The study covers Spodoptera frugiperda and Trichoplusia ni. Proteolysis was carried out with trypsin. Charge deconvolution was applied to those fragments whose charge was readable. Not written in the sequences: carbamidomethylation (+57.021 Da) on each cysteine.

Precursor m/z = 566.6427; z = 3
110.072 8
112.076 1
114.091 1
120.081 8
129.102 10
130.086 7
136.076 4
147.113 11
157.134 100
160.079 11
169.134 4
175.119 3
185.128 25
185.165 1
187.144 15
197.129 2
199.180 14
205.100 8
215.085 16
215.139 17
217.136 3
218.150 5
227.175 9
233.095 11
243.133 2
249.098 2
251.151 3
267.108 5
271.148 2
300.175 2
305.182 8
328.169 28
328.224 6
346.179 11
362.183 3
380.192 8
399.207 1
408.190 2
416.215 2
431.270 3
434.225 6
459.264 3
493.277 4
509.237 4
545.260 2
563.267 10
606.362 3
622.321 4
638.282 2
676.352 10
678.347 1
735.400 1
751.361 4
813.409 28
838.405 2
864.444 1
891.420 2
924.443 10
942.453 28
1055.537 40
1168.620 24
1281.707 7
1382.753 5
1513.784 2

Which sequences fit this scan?
AIMTLIIEHLEESAK
Estimated confidence: high, 99%
Lower-ranked matches: none in contention

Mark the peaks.
147.113 y1
218.150 y2
305.182 y3
434.225 y4
563.267 y5
676.352 y6
813.409 y7
942.453 y8
1055.537 y9
1168.620 y10
1281.707 y11
1382.753 y12
1513.784 y13
185.128 b2
129.102 y1-H2O
130.086 y1-NH3
416.215 y4-H2O
545.260 y5-H2O
924.443 y8-H2O
399.207 b4-H2O
157.134 a2
187.144 internal-TL-CO
197.129 internal-TL-H2O
199.180 internal-LI-CO
205.100 internal-MT-CO
215.085 internal-MT-H2O
215.139 internal-TL
227.175 internal-LI
233.095 internal-MT
243.133 internal-IE
249.098 internal-EH-H2O
251.151 internal-HL
267.108 internal-EH
328.169 internal-IMT-H2O
328.224 internal-TLI
346.179 internal-IMT
362.183 internal-IEH-H2O
380.192 internal-IEH
459.264 internal-IMTL
493.277 internal-IIEH
509.237 internal-EHLE
110.072 imm(H)

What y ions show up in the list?
y1, y2, y3, y4, y5, y6, y7, y8, y9, y10, y11, y12 and y13.

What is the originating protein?
SFRICE_005946 (SFRICE_005946, A0A2H1VB58, Spodoptera frugiperda), residues 448 to 462 (other genes whose proteins hold it: 1).